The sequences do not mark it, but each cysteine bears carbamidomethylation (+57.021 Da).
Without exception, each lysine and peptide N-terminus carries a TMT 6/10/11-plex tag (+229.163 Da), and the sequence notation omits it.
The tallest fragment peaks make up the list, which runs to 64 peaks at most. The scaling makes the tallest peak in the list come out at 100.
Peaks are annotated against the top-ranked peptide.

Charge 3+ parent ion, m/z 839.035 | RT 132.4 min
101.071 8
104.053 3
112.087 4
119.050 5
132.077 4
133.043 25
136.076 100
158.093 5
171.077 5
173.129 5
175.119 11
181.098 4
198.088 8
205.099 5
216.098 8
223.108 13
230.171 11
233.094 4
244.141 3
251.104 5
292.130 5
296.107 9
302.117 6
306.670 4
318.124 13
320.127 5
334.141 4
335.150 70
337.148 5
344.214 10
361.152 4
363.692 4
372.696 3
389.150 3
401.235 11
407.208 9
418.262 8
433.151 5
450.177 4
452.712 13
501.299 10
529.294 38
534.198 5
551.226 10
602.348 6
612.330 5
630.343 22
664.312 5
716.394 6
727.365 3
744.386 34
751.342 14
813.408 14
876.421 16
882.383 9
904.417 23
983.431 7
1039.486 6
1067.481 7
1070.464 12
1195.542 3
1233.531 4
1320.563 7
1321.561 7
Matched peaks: 101.071 immonium Q, 104.053 immonium M, 112.087 immonium R-NH3, 133.043 immonium C(cam), 136.076 immonium Y, 158.093 y1-NH3, 175.119 y1, 198.088 int(TN-H2O), 205.099 int(TM-CO), 216.098 int(TN), 223.108 int(SY-CO), 230.171 intact tag, 233.094 int(TM), 251.104 int(SY), 292.130 int(YQ), 302.117 int(STM-H2O), 318.124 y2-NH3, 320.127 int(STM), 335.150 y2, 344.214 b1, 401.235 b2, 433.151 y3-NH3, 450.177 y3, 501.299 a3, 529.294 b3, 534.198 y4-NH3, 551.226 y4, 602.348 a4, 612.330 b4-H2O, 630.343 b4, 664.312 y5, 716.394 a5, 727.365 b5-NH3, 744.386 b5, 751.342 y6, 876.421 a6, 882.383 y7, 904.417 b6, 983.431 y8, 1039.486 a7, 1067.481 b7, 1070.464 y9, 1195.542 b8, 1233.531 y10, 1320.563 y11, 1321.561 y11+i
Proposed sequence: NGQTNCYQSYSTMSITDCR - 99%
Calculated mass: 2514.0776 Da | Matched intensity: 85% | Bond coverage: 18 of 18 | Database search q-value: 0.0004 | Protein match: Ribonuclease pancreatic (RNASE1, P61823) | Residues whose order the peaks leave open: none

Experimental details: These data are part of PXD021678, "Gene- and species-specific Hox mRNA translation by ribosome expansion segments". This one is from Mus musculus. Experimental condition: strain: C3H/10T1/2; material: cell lysate; extract: 4xS1m aptamer RNA pulldown, RNase A eluate. The digestion used trypsin. Mass spectrometer: LTQ Orbitrap Elite. Fragmentation method: HCD.